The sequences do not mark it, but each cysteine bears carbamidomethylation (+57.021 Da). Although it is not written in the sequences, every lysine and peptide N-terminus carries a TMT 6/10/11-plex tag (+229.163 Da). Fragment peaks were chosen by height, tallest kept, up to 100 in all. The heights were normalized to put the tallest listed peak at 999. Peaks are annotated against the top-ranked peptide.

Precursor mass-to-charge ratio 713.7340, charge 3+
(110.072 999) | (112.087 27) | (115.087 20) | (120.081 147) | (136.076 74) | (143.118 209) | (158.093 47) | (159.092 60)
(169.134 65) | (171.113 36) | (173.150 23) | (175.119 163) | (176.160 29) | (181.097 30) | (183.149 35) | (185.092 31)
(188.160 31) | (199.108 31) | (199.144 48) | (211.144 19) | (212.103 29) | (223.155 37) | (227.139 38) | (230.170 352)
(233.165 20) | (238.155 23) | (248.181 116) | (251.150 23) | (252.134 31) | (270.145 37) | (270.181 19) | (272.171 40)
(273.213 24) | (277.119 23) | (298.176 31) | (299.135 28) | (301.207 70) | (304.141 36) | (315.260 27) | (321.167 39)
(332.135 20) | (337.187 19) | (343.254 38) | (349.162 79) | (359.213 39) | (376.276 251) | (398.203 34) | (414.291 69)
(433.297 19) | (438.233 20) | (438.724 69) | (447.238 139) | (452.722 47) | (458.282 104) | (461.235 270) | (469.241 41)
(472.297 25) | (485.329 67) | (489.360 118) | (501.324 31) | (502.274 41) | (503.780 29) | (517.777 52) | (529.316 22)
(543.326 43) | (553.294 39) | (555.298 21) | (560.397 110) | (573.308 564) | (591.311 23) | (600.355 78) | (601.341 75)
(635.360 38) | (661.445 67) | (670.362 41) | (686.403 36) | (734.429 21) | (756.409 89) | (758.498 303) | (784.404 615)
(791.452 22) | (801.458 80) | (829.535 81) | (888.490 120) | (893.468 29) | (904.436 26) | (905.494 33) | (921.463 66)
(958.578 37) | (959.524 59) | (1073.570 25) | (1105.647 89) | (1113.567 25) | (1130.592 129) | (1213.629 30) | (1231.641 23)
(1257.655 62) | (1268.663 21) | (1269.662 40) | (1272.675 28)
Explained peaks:
y1 376.28
y2 489.36
y3 560.40
y4 661.45
y5 758.50
y6 829.54
y7 958.58
y8 1105.65
b1 343.25
b2 458.28
b3 573.31
b4 670.36
b5 784.40
b6 921.46
b6++ 461.24
b7++ 517.78
b8++ 591.31
b3-H2O 555.30
b6-NH3 904.44
b6-NH3++ 452.72
a1 315.26
a5 756.41
a6 893.47
int PT-CO 171.11
int PT-H2O 181.10
int PT 199.11
int PN 212.10
int HI-CO 223.16
int HI 251.15
int APT-H2O 252.13
int APT 270.15
int FE 277.12
int PNH 349.16
imm. H 110.07
imm. F 120.08
intact tag 230.17
Sequence: LDDPNHIFEAPTALK
Probability: 0.99
Modifications: only the fixed ones; Theoretical neutral mass: 2138.1777 Da; Share of listed intensity explained: 62%; Bonds covered: 14 of 14; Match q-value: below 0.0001; Source protein: Tyrosine--tRNA ligase (tyrS, Q31K19); Protein positions: 372-386; Organism: Synechococcus elongatus; Order not fixed by the main ion series: none

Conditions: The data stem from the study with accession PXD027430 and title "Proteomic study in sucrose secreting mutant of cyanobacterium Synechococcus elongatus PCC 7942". This one is from Synechococcus elongatus PCC 7942 = FACHB-805. Conditions of this sample: strain: PCC 7942. Protease for the digest: trypsin. Note that the instrument was Q Exactive HF.